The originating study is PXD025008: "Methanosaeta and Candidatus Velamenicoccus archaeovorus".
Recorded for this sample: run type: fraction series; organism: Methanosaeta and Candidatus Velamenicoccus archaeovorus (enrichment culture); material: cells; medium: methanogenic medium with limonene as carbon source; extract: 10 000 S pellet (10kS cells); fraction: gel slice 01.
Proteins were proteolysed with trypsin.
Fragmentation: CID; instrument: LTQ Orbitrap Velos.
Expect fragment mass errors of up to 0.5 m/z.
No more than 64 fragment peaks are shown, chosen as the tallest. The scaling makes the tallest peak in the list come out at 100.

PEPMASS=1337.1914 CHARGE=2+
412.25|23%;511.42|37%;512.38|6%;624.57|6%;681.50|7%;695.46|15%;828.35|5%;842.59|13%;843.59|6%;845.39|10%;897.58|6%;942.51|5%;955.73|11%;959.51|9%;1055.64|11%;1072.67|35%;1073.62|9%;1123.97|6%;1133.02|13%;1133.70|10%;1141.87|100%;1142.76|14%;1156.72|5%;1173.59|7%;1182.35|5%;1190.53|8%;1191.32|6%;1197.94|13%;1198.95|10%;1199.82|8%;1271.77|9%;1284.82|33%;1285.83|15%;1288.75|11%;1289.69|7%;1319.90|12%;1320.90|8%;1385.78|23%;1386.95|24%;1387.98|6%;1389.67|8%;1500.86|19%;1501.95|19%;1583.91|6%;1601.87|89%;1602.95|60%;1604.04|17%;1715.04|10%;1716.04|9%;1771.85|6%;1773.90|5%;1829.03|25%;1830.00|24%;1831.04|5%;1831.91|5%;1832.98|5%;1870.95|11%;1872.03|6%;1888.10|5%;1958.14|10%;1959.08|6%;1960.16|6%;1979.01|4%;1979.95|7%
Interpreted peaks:
ion	m/z
y4	412.25
y5	511.42
y5 iso1	512.38
y6	624.57
y7	695.46
b7-17	828.35
y8	842.59
y8 iso1	843.59
b7	845.39
b8-17	942.51
y9	955.73
b8	959.51
b9-17	1055.64
b9	1072.67
b9 iso1	1073.62
y21^2	1141.87
b10-17	1156.72
b10	1173.59
y11	1197.94
y11 iso1	1198.95
b11-17 or y23-18^2	1271.77
y12	1284.82
y12 iso1	1285.83
b11	1288.75
b11 iso1	1289.69
y13	1385.78
y13 iso1	1386.95
b12	1389.67
y14	1500.86
y14 iso1	1501.95
y15-18	1583.91
y15	1601.87
y15 iso1	1602.95
y16	1715.04
y16 iso1	1716.04
y17	1829.03
y17 iso1	1830.00
y18	1958.14
y18 iso1	1959.08
b17	1979.01
b17 iso1	1979.95
Peptide matches:
  IYDPLNENITDTSNQLFAIVPAPK, probability 0.99
Modifications: none | Formula: C121H189N29O39 | Calculated monoisotopic mass: 2672.3697 Da | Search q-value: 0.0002